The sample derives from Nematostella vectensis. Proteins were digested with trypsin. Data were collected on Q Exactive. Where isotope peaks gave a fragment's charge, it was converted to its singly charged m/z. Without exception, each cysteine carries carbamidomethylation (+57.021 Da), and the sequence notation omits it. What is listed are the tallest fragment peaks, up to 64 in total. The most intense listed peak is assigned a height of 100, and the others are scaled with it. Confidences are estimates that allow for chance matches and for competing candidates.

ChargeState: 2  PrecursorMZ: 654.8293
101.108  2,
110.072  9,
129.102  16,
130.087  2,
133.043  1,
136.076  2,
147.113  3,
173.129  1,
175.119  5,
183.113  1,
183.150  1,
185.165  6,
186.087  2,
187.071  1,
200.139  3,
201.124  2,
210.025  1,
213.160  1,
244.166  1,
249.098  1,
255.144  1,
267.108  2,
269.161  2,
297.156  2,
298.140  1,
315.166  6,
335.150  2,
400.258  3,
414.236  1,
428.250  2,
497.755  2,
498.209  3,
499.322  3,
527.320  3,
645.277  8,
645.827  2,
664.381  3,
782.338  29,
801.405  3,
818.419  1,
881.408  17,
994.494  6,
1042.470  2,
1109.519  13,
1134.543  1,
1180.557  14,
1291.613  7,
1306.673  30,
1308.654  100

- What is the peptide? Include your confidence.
  KADIVHFYCR
Posterior probability: 99%
Not ruled out: nothing close

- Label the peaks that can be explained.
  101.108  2 a1,
110.072  9 imm(H),
129.102  16 unassigned,
130.087  2 unassigned,
133.043  1 imm(C(cam)),
136.076  2 imm(Y),
147.113  3 unassigned,
173.129  1 unassigned,
175.119  5 y1,
183.113  1 b2-NH3,
183.150  1 unassigned,
185.165  6 int(IV-CO),
186.087  2 unassigned,
187.071  1 int(AD),
200.139  3 b2,
201.124  2 unassigned,
210.025  1 unassigned,
213.160  1 int(IV),
244.166  1 unassigned,
249.098  1 unassigned,
255.144  1 unassigned,
267.108  2 unassigned,
269.161  2 unassigned,
297.156  2 b3-H2O,
298.140  1 b3-NH3,
315.166  6 b3,
335.150  2 y2,
400.258  3 a4,
414.236  1 unassigned,
428.250  2 b4,
497.755  2 y7 2+,
498.209  3 y3,
499.322  3 a5,
527.320  3 b5,
645.277  8 y4,
645.827  2 p-H2O 2+,
664.381  3 b6,
782.338  29 y5,
801.405  3 unassigned,
818.419  1 unassigned,
881.408  17 y6,
994.494  6 y7,
1042.470  2 unassigned,
1109.519  13 y8,
1134.543  1 b9,
1180.557  14 y9,
1291.613  7 unassigned,
1306.673  30 unassigned,
1308.654  100 p

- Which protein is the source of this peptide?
  CLIC N-terminal domain-containing protein (NEMVEDRAFT_v1g242968, A7S5C0), residues 226 to 235.

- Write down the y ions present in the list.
  y1, y2, y3, y4, y5, y6, y7, y8 and y9.

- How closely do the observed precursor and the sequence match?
  The calculated m/z equals 654.8295; accordingly, the error equals -0.3 ppm.

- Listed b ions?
  b2, b3, b4, b5, b6 and b9.